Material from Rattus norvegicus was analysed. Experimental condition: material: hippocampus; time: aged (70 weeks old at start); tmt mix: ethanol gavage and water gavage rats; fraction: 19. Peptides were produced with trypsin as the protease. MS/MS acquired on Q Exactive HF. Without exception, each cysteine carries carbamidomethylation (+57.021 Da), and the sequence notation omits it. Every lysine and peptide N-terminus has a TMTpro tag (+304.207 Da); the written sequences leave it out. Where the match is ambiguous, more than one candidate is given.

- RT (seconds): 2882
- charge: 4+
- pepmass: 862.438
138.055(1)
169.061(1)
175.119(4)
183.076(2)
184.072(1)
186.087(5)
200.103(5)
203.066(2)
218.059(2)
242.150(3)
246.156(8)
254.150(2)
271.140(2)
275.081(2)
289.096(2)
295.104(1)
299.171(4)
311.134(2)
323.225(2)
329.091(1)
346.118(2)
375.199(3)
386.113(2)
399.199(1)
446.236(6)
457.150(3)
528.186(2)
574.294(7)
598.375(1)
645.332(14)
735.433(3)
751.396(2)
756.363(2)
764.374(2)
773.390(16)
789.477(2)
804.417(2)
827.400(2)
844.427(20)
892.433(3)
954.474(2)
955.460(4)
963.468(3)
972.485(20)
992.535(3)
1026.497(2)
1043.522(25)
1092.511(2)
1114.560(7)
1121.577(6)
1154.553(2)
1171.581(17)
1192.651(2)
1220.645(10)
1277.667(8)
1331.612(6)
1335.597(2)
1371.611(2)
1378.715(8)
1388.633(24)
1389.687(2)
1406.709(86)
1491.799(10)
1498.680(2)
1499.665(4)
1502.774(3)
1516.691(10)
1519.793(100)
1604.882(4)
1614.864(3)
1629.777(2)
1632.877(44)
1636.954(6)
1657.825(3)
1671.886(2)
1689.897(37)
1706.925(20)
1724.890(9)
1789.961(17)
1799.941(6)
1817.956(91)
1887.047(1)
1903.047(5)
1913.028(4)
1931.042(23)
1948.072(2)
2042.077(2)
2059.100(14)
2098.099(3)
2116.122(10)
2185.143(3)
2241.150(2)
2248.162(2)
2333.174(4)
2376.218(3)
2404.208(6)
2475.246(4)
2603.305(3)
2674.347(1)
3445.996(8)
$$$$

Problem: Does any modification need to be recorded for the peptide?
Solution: No, there is none to report.

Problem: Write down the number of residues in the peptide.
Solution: Residues: 29.

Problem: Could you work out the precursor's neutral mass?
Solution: 3445.723 Da; that is (m/z − 1.00728) times 4.

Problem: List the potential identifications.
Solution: RHHQEEVGELLGQIQGCGAAQAQAQAEAR
ID confidence: firm, 99%
Could also be: n/a

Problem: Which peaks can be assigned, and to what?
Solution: y1 175.119 | int. GQ 186.087 | int. AQ 200.103 | int. GC 218.059 | int. QI 242.150 | y2 246.156 | int. AAQ 271.140 | int. GCG 275.081 | int. CGA 289.096 | int. LGQ 299.171 | int. QGC 346.118 | y3 375.199 | int. AQAQ 399.199 | y4 446.236 | y5 574.294 | b2 598.375 | y6 645.332 | b3 735.433 | b10-H2O^2 751.396 | y7-NH3 756.363 | y7 773.390 | y8-NH3 827.400 | y8 844.427 | y9-H2O 954.474 | y9-NH3 955.460 | y9 972.485 | b5 992.535 | y10-NH3 1026.497 | y10 1043.522 | y11 1114.560 | b6 1121.577 | y12-NH3 1154.553 | y12 1171.581 | a7 1192.651 | b7 1220.645 | b8 1277.667 | y13 1331.612 | y14-NH3 1371.611 | a9 1378.715 | y14 1388.633 | b9-NH3 1389.687 | b9 1406.709 | a10 1491.799 | y15-H2O 1498.680 | y15-NH3 1499.665 | b10-NH3 1502.774 | y15 1516.691 | b10 1519.793 | a11 1604.882 | b11-H2O 1614.864 | y16 1629.777 | b11 1632.877 | b12-H2O 1671.886 | b12 1689.897 | a13 1789.961 | b13-H2O 1799.941 | b13 1817.956 | a14 1903.047 | b14-H2O 1913.028 | b14 1931.042 | b15-NH3 2042.077 | b15 2059.100 | b16-H2O 2098.099 | b16 2116.122 | b18 2333.174 | a19 2376.218 | b19 2404.208 | b20 2475.246 | b21 2603.305 | b22 2674.347

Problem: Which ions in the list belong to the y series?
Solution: y1, y2, y3, y4, y5, y6, y7, y8, y9, y10, y11, y12, y13, y14, y15 and y16.

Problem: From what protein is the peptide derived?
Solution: Neurofilament heavy polypeptide (Nefh, P16884), residues 228 to 256.

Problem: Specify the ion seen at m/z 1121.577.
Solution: The annotation at m/z 1121.577 is b6, which stands for the first 6 residues (RHHQEE), charge 1+.

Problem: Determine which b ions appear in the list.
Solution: b2, b3, b5, b6, b7, b8, b9, b10, b11, b12, b13, b14, b15, b16, b18, b19, b20, b21 and b22.